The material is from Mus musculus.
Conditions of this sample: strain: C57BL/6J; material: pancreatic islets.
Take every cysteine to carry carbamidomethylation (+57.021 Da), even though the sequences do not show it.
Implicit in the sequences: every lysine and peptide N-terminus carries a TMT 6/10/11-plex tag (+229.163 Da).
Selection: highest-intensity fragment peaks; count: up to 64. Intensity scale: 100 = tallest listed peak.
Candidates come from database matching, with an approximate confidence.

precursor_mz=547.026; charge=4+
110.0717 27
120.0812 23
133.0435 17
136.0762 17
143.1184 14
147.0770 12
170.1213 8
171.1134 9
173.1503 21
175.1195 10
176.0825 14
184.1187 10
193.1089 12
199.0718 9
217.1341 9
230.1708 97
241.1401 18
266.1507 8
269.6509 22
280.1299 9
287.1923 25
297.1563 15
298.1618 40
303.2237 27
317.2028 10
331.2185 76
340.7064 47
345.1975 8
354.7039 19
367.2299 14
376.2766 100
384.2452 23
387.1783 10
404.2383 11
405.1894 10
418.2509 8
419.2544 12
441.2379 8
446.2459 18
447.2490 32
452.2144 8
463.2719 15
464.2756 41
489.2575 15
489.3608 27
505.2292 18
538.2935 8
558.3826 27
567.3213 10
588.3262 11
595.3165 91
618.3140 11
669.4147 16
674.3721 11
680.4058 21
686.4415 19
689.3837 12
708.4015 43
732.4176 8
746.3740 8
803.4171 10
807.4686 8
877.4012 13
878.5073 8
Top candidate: HGGGGIVANLS(ph)EQS(ph)LK - high, 99%
Modifications: phosphorylation on S11 and phosphorylation on S14
Formula: C82[13C]8H153N23[15N]2O33P2
Protein: Protein phosphatase 1 regulatory subunit 7 (Ppp1r7, Q3UM45)
Organism: Mus musculus
Neutral mass: 2184.075 Da
Residues the ladder does not order: N9-S14
Labelled peaks: 376.2766 [y1+]; 230.1708 [tag ion]; 595.3165 [b5+]; 708.4015 [b6+]; 298.1618 [b5++]; 558.3826 [y3-H3PO4+]; 110.0717 [immonium H]; 489.3608 [y2+]; 269.6509 [b4++]; 680.4058 [a6+]; 686.4415 [y4-H3PO4+]; 354.7039 [b6++]; 241.1401 [b3++]; 367.2299 [b1+]; 404.2383 [b7++]; 184.1187 [b1++]; 567.3213 [a5+]; 538.2935 [b4+]; 878.5073 [b8+]; 807.4686 [b7+]